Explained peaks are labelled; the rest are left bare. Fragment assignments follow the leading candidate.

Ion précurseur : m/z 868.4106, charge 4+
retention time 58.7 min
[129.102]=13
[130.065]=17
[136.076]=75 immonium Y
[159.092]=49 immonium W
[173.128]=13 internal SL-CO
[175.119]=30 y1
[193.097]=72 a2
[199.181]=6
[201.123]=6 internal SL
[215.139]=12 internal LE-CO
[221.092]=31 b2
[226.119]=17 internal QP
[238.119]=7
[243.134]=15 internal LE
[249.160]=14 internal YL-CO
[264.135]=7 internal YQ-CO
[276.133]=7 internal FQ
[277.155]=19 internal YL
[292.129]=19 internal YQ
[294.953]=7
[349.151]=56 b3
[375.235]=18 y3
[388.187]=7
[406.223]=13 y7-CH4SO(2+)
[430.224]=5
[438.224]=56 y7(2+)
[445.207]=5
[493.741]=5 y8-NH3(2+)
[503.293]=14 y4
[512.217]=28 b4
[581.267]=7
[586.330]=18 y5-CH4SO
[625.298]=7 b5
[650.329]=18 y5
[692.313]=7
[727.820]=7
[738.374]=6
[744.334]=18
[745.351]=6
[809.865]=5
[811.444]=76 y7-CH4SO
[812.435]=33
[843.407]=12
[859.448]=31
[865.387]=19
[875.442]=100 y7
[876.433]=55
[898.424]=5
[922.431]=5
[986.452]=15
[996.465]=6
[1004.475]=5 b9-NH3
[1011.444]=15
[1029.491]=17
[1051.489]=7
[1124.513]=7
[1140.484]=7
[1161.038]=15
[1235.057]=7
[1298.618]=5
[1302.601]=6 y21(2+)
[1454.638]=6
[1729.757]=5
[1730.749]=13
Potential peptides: {"GYQYLLEPGDFRHWN[+0.9840]EWGAFQPQM[+15.9949]QSLR": "45%", "GYQYLLEPGDFRHWNEWGAFQ[+0.9840]PQM[+15.9949]QSLR": "30%", "other": "25%"}
These differ only in where the modification sits.
Observed mass: 3469.613 Da

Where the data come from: Sample organism: Homo sapiens. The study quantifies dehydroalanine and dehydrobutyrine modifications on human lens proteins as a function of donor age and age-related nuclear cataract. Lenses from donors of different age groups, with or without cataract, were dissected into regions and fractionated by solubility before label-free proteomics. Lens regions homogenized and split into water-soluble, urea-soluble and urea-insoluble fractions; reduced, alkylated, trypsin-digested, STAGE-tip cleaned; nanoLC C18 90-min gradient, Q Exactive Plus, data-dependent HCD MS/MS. The proteins underwent trypsin digestion. Fragmented by HCD.